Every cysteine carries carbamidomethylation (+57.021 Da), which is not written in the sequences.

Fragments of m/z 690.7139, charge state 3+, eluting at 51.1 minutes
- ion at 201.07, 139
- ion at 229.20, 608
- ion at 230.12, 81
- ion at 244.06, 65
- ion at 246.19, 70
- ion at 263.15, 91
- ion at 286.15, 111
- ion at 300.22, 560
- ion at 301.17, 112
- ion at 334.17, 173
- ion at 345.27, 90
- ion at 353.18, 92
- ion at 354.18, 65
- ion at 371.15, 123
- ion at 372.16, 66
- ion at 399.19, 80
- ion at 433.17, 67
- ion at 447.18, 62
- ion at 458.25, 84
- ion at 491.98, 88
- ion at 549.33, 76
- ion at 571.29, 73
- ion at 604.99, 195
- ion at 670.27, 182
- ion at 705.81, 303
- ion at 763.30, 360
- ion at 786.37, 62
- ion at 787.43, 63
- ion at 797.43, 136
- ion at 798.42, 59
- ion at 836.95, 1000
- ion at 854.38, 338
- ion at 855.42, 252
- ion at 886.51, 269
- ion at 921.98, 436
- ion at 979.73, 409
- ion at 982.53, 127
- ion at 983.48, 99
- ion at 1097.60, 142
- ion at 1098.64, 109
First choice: IDAVFDALQDKGPEIIVAR, 99%
Elemental formula: C93H152N24O29
Precursor error: +2.0 ppm
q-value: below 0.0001
Taxon: Bacillus subtilis
Measured neutral mass: 2069.120 Da
Stretches of unproven order: I1-D2, L8-Q9, P13-E14, A18-R19
Peak annotations:
201.07 a2
229.20 b2
246.19 y2
286.15 y5 2+
300.22 b3
345.27 y3
371.15 a4
399.19 b4
447.18 y12 3+
458.25 y4
491.98 y9 2+
549.33 y10 2+
571.29 y5
670.27 y12 2+
705.81 y13 2+
763.30 y14 2+
797.43 y7
798.42 y7 13C
836.95 y15 2+
854.38 y8
921.98 y17 2+
982.53 y9
983.48 y9 13C
1097.60 y10
1098.64 y10 13C

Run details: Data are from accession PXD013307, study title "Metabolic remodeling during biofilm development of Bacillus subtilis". In terms of species, the sample is from Bacillus subtilis subsp. subtilis NCIB 3610 = ATCC 6051 = DSM 10. Sample conditions: strain: NCIB 3610; material: pellicle biofilm cells; time: 32 h. The digestion used trypsin. Acquired with HCD fragmentation. The fragment scans are low resolution (about ±0.5 m/z).